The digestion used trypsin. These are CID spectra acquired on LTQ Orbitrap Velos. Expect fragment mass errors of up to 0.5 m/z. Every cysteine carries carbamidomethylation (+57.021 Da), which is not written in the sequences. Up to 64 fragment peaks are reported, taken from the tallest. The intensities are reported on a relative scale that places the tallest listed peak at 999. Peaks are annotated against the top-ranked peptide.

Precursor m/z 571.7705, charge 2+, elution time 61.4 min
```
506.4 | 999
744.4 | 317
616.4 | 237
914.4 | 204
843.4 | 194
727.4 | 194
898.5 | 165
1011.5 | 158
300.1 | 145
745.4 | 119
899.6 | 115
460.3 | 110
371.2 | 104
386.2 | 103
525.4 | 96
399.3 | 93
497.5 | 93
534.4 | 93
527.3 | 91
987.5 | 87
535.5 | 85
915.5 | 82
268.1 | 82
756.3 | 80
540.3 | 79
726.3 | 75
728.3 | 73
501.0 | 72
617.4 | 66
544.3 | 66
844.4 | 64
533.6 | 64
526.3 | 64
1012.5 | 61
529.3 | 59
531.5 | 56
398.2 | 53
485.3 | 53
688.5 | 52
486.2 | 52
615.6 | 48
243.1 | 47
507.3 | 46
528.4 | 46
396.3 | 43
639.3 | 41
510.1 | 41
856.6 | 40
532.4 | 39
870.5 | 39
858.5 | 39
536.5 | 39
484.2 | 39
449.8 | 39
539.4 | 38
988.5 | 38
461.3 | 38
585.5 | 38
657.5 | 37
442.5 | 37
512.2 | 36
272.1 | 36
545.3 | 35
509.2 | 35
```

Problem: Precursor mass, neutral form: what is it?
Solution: Result 1141.526 Da; calc: (m/z − 1.00728) × 2.

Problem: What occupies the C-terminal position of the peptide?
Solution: H, that is, histidine.

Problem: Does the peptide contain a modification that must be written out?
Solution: Nope.

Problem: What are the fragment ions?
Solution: 398.2 y3 +IEH, 529.3 y4 +M, 616.4 y5 +S, 744.4 y6 +Q, 843.4 y7 +V, 914.4 y8 +A, 1011.5 y9 +P, 506.4 y9^2, 300.1 b3 +MPA, 399.3 b4 +V, 527.3 b5 +Q, 858.5 b8 +SMI, 987.5 b9 +E, 268.1 y2-NH3, 726.3 y6-H2O, 272.1 a3, 371.2 a4, 727.4 b7-H2O or y6-NH3, 617.4 y5+i, 844.4 y7+i, 915.5 y8+i, 988.5 b9+i, 1012.5 y9+i

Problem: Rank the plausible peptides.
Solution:
- MPAVQSMIEH	confident, 99%

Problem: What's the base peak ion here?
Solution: Ion: y9^2. m/z: 506.4. Corresponds to the last 9 residues (PAVQSMIEH), charge 2+.